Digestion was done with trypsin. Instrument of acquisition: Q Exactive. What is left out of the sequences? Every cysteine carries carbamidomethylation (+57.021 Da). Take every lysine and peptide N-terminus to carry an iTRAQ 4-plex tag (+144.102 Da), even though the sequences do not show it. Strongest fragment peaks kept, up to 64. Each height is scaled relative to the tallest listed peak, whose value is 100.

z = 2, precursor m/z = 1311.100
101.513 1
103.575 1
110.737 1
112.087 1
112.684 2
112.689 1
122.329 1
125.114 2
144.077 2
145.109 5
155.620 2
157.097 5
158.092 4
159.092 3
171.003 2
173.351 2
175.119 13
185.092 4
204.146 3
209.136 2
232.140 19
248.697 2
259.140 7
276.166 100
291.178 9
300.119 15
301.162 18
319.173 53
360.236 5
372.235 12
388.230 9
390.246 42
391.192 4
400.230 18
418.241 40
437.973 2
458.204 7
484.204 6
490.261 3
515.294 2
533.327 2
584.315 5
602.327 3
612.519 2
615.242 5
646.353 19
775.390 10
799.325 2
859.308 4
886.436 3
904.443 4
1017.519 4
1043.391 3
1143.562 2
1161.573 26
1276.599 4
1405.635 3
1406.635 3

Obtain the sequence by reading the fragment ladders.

The precursor at m/z 1311.100 with charge 2+ has a neutral mass of 2620.185 Da.

y ladder, read from the C-terminal end, beginning with water plus a proton (19.018):
y1 175.119: +156.101 = R
y2 276.166: +101.047 = T
y3 391.192: +115.026 = D
y4 490.261: +99.069 = V
y ion 646.353: +156.092 = a mass that would fit R, or G + V
y ion 775.390: +129.037 = E
y ion 904.443: +129.053 = E
y ion 1017.519: +113.076 = L/I
y ion 1161.573: +144.054 = a mass that would fit G + S
y ion 1276.599: +115.026 = D
y ion 1405.635: +129.036 = E
Step from the last y ion to MH+: 1215.56 = a gap (residues unknown)

Take a proton (1.007) as the start and read the b series from the N-terminus:
b1 232.140: +231.133 = S with the terminal +144.10
b2 319.173: +87.033 = S
b3 418.241: +99.068 = V
b4 515.294: +97.053 = P
b5 602.327: +87.033 = S

Across the two ladders, b 602.327 to the complement of y 1405.635: 614.24 = a gap (residues unknown)

What the steps support is SSVPS[614.24 Da]ED[144.054 Da]LEE[156.092 Da]VDTR; they leave the rest open. Each L may be isoleucine.

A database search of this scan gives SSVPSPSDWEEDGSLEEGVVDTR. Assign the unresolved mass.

- PSDWE: calculated 614.234, observed 614.24
- GS: calculated 144.053, observed 144.054
- GV: calculated 156.090, observed 156.092
Peptide mass: 2620.190 Da (calculated).

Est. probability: 99%
Fragment matches: y1+ = 175.119; y2+ = 276.166; y3+ = 391.192; y4+ = 490.261; y6+ = 646.353; y7+ = 775.390; y8+ = 904.443; y9+ = 1017.519; y11+ = 1161.573; y12+ = 1276.599; y13+ = 1405.635; b1+ = 232.140; b2+ = 319.173; b3+ = 418.241; b4+ = 515.294; b5+ = 602.327; y1-NH3+ = 158.092; y2-NH3+ = 259.140; y11-H2O+ = 1143.562; b2-H2O+ = 301.162; b3-H2O+ = 400.230; b5-H2O+ = 584.315; a1+ = 204.146; a2+ = 291.178; a3+ = 390.246; GV internal = 157.097; PS internal = 185.092; PSD internal = 300.119; PSPSD internal = 484.204; PSDWE internal = 615.242; immonium R-NH3 = 112.087; immonium W = 159.092; tag ion = 145.109; y13+ iso1 = 1406.635